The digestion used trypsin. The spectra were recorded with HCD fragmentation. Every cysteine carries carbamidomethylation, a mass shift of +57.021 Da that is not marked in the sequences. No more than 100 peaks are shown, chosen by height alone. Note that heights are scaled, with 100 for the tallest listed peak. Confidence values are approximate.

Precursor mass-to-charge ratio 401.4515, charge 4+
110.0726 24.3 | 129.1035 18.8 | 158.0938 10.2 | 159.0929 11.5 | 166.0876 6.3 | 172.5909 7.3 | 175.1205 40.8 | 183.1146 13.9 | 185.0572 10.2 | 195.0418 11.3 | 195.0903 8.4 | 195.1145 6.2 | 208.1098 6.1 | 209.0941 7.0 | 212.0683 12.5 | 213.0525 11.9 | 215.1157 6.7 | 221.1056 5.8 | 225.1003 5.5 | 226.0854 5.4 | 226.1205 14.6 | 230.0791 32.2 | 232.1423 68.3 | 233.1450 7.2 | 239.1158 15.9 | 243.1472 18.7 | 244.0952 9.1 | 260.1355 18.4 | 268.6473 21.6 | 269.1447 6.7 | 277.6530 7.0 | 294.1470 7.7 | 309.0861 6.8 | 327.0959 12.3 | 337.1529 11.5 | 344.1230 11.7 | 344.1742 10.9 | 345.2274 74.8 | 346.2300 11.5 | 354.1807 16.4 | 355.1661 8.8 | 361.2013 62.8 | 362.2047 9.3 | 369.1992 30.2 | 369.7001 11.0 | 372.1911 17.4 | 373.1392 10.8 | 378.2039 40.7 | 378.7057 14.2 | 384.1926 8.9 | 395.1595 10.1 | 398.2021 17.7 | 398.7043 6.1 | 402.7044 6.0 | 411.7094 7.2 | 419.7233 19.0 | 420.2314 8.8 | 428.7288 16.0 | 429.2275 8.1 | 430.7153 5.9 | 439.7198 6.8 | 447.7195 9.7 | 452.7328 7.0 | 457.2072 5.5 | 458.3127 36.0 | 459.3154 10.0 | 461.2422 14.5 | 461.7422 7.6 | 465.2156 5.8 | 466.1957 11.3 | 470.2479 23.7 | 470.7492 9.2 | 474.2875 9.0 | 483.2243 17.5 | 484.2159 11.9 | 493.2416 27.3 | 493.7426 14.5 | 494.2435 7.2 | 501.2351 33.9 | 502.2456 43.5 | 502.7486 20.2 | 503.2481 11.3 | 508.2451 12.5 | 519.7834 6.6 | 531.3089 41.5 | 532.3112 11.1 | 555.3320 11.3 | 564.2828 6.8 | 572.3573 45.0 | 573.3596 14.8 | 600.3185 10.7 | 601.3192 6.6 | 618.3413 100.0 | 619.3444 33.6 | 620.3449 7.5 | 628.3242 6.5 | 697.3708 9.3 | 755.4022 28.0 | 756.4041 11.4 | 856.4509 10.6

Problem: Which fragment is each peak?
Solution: 175.1205 y1, 361.2013 y2, 474.2875 y3, 531.3089 y4, 618.3413 y5, 755.4022 y6, 378.2039 y6^2+, 856.4509 y7, 428.7288 y7^2+, 502.2456 y8^2+, 243.1472 b2, 372.1911 b3, 501.2351 b4, 158.0938 y1-17, 344.1742 y2-17, 172.5909 y2-17^2+, 369.1992 y6-18^2+, 419.7233 y7-18^2+, 470.2479 y8-64^2+, 493.2416 y8-18^2+, 226.1205 b2-17, 354.1807 b3-18, 355.1661 b3-17, 483.2243 b4-18, 221.1056 int TH-18, 225.1003 int HS, 226.0854 int NE-18, 239.1158 int TH, 244.0952 int NE, 373.1392 int NEE, 110.0726 Imm-H, 159.0929 Imm-W, 362.2047 y2 isotope, 369.7001 y6-18^2+ isotope, 378.7057 y6^2+ isotope, 429.2275 y7^2+ isotope, 470.7492 y8-64^2+ isotope, 493.7426 y8-18^2+ isotope, 494.2435 y8-18^2+ 2nd isotope, 502.7486 y8^2+ isotope, 503.2481 y8^2+ 2nd isotope, 532.3112 y4 isotope, 619.3444 y5 isotope, 620.3449 y5 2nd isotope, 756.4041 y6 isotope

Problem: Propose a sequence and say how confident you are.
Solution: KNEEVM(ox)THSGLWR
Confidence in the match: almost certain

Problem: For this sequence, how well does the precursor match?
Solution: With a calculated m/z of 401.4478, the error comes to +9.3 ppm.